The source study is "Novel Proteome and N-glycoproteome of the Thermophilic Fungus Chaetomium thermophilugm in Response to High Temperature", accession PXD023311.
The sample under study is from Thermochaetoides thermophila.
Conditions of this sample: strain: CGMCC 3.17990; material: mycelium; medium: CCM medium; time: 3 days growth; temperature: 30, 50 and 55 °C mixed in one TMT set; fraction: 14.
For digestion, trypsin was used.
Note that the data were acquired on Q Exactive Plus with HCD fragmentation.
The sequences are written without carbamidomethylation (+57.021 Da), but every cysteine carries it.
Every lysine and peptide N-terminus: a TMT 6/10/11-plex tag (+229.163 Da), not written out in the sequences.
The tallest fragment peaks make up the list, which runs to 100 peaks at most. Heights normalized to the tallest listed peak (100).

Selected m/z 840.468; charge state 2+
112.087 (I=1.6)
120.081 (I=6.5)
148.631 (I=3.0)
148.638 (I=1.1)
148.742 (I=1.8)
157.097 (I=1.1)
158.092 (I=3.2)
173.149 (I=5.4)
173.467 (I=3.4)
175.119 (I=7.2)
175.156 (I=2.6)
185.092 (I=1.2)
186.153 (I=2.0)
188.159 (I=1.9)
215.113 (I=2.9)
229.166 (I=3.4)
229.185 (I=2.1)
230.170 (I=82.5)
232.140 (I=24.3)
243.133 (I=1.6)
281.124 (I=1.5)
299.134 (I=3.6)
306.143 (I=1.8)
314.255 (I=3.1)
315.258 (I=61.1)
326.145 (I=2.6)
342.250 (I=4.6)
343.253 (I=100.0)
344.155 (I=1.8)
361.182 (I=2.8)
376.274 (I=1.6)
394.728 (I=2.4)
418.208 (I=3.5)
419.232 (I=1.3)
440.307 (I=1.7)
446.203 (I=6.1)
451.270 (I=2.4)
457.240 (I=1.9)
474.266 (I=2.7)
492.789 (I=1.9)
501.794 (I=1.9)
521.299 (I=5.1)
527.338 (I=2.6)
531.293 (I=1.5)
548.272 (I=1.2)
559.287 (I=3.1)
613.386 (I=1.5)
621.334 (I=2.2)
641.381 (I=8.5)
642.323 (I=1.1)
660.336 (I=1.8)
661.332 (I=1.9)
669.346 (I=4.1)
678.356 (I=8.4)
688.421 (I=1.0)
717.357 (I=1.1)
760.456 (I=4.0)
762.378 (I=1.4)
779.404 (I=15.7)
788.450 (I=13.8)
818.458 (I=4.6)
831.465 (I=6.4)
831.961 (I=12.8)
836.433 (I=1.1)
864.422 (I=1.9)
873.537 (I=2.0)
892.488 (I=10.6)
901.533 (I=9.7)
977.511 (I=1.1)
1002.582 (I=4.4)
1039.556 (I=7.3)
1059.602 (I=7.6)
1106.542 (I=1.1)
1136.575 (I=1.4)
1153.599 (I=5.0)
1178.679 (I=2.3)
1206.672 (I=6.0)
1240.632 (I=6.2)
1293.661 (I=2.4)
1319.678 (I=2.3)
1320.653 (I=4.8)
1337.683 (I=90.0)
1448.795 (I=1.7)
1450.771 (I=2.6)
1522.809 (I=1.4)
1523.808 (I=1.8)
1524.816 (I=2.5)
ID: LPSNFITGFLEGR
Confidence: almost certain, 99%
Runners-up: nothing close
Modified residues: only the fixed ones | Elemental formula: C75[13C]4H123N18[15N]O21 | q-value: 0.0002 | Protein match: NADH-ubiquinone oxidoreductase B14 subunit-like protein (CTHT_0023140, G0S4Q3) | Protein positions: 111-123 | Order not fixed by the main ion series: none
Fragment ions: 343.253 -> b1; 1337.683 -> y12; 230.170 -> tag ion; 315.258 -> a1; 232.140 -> y2; 779.404 -> y7; 788.450 -> b5; 831.961 -> parent-NH3++; 892.488 -> y8; 901.533 -> b6; 641.381 -> b4; 678.356 -> y6; 1059.602 -> b8; 1039.556 -> y9; 175.119 -> y1; 120.081 -> immonium F; 831.465 -> parent-H2O++; 1240.632 -> y11; 446.203 -> internal-PSNF; 1206.672 -> b9; 1153.599 -> y10; 1320.653 -> y12-NH3; 1002.582 -> b7; 669.346 -> y12++; 760.456 -> a5; 299.134 -> internal-PSN; 158.092 -> y1-NH3; 559.287 -> internal-PSNFI; 215.113 -> y2-NH3; 361.182 -> y3; 474.266 -> y4; 527.338 -> b3; 1319.678 -> y12-H2O; 1178.679 -> a9; 621.334 -> y5; 873.537 -> a6; 457.240 -> y4-NH3; 661.332 -> y6-NH3; 344.155 -> y3-NH3; 306.143 -> internal-TGF; 660.336 -> internal-PSNFIT; 1448.795 -> b11; 440.307 -> b2; 243.133 -> internal-LE; 112.087 -> immonium R-NH3; 613.386 -> a4; 281.124 -> internal-PSN-H2O; 1136.575 -> y10-NH3; 762.378 -> y7-NH3; 185.092 -> internal-PS; 157.097 -> internal-PS-CO